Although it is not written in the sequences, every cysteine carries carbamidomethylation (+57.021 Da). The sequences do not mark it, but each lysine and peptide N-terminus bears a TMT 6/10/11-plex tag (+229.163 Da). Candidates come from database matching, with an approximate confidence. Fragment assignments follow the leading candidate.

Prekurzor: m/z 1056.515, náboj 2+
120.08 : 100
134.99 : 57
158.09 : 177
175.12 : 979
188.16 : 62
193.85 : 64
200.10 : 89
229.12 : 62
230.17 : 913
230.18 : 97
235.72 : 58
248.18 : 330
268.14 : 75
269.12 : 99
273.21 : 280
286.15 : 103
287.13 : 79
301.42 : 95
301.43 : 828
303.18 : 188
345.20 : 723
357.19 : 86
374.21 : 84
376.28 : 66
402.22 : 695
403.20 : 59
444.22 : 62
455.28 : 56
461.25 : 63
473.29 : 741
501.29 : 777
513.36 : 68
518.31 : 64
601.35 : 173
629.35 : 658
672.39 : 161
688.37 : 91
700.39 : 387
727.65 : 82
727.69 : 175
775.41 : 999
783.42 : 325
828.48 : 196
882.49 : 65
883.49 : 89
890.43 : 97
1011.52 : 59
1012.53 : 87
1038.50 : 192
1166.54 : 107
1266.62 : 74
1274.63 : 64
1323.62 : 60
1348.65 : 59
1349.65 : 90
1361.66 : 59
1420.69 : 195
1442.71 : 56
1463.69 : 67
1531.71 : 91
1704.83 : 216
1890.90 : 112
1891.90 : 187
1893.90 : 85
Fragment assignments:
- y1 +R, 175.12
- y2 +Q, 303.18
- y3 +A, 374.21
- y4 +S, 461.25
- y6 +VQ, 688.37
- y7 +S, 775.41
- y8 +D, 890.43
- y10 +EF, 1166.54
- b1 +N[Deamidated], 345.20
- b2 +G, 402.22
- b3 +V, 501.29
- b4 +Q, 629.35
- b5 +A, 700.39
- y1-17, 158.09
- y2-17, 286.15
- y3-17, 357.19
- y4-17, 444.22
- y12-64, 1348.65
- b6-64, 783.42
- b7-64, 882.49
- b8-64, 1011.52
- a3, 473.29
- a4, 601.35
- a5, 672.39
- int(QA), 200.10
- int(VE), 229.12
- int(QSA-18), 269.12
- int(QSA), 287.13
- imm. F, 120.08
- cleaved tag, 230.17
- y12-64+i, 1349.65
ID: N[Deamidated]GVQAM[Oxidation]VEFDSVQSAQR
Certainty: 0.99
Could also be: none
Modifications: deamidation on N1 and oxidation on M6 | Theoretical neutral mass: 2111.0156 Da | Cleavages seen: 13 of 16 | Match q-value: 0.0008 | Protein: Heterogeneous nuclear ribonucleoprotein L (Hnrnpl, Q8R081) | Residues: 227-243 | Organism: Mus musculus | Observed mass: 2111.015 Da | Order not shown by the fragments: M6-V7, E8-F9, V12-Q13

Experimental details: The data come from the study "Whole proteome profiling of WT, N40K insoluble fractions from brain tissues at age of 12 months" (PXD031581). Sample source (organism): Mus musculus. The sample: run type: fraction series; material: hippocampus; time: 12 months of age; extract: RIPA-insoluble fraction (8 M urea, 2% SDS); tmt mix: wild type and N40K transgenic; fraction: 32. The peptides come from proteins digested with trypsin. The peptide ions were fragmented by HCD; the mass spectrometer was Q Exactive HF.